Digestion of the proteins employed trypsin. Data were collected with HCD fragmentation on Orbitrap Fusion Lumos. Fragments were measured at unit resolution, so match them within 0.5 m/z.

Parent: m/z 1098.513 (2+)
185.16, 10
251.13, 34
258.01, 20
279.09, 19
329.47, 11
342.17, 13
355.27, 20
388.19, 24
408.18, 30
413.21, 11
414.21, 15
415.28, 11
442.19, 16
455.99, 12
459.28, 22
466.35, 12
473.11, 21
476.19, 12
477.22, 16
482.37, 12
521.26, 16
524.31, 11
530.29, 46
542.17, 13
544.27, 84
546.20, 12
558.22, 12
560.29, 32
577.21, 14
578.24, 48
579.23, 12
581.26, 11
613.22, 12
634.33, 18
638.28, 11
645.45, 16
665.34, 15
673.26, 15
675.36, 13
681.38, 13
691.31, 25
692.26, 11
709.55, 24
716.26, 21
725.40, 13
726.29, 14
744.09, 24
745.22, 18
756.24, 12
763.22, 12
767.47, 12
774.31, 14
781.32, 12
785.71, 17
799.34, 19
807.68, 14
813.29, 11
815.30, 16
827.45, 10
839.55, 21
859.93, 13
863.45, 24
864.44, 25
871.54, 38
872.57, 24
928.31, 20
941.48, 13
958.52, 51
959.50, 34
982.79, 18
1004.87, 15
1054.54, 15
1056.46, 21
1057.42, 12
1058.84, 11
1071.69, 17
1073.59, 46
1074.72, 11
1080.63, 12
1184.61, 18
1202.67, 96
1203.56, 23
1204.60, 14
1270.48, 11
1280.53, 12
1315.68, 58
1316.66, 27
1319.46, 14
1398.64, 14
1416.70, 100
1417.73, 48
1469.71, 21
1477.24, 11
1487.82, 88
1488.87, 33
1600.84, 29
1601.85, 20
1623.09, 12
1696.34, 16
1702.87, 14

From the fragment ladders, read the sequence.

A precursor at m/z 1098.513 with charge 2+ means a neutral mass of 2195.011 Da.

y series from the C-terminal end, starting value H2O + H+ (19.018):
y? 388.19: +369.17 = an unread stretch
y? 459.28: +71.09 = A
y? 530.29: +71.01 = A
y? 645.45: +115.16 = D
y? 774.31: +128.86 = E
y? 871.54: +97.23 = P
y? 958.52: +86.98 = S
y? 1073.59: +115.07 = D
y? 1202.67: +129.08 = E
y? 1315.68: +113.01 = L/I
y? 1416.70: +101.02 = T
y? 1487.82: +71.12 = A
y? 1600.84: +113.02 = L/I
The last y ion falls 595.18 short of MH+, which corresponds to an unread stretch

b fragments, read from the N-terminus, starting with one proton (1.007):
b2 279.09: +278.08 = perhaps D + Y, or F + M, or M + M(+15.99) (order unknown)
b3 408.18: +129.09 = E

Across the two ladders, b 408.18 to the complement of y 1600.84: 188.01 = perhaps G + M, or S + T (order unknown)

Sequence with mass gaps: (278.08 Da)E(188.01 Da)LATLEDSPEDAA(369.17 Da). L is written for L/I.

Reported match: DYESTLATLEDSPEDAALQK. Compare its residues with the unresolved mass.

- DY: calculated 278.090, observed 278.08
- ST: calculated 188.080, observed 188.01
- LQK: calculated 369.238, observed 369.17
Total: 2195.012 Da calculated, 2195.011 Da from the precursor.

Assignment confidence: 99%
Assignments: 251.13 is a2, 279.09 is b2, 388.19 is y3, 408.18 is b3, 459.28 is y4, 477.22 is b4-H2O, 530.29 is y5, 578.24 is b5-H2O, 579.23 is b5-H2O iso1, 645.45 is y6, 681.38 is a6, 691.31 is b6-H2O, 692.26 is b6-H2O iso1, 774.31 is y7, 863.45 is b8-H2O, 871.54 is y8, 872.57 is y8 iso1, 941.48 is y9-NH3, 958.52 is y9, 959.50 is y9 iso1, 1073.59 is y10, 1074.72 is y10 iso1, 1184.61 is y11-H2O, 1202.67 is y11, 1203.56 is y11 iso1, 1315.68 is y12, 1316.66 is y12 iso1, 1416.70 is y13, 1417.73 is y13 iso1, 1469.71 is y14-H2O, 1487.82 is y14, 1488.87 is y14 iso1, 1600.84 is y15, 1601.85 is y15 iso1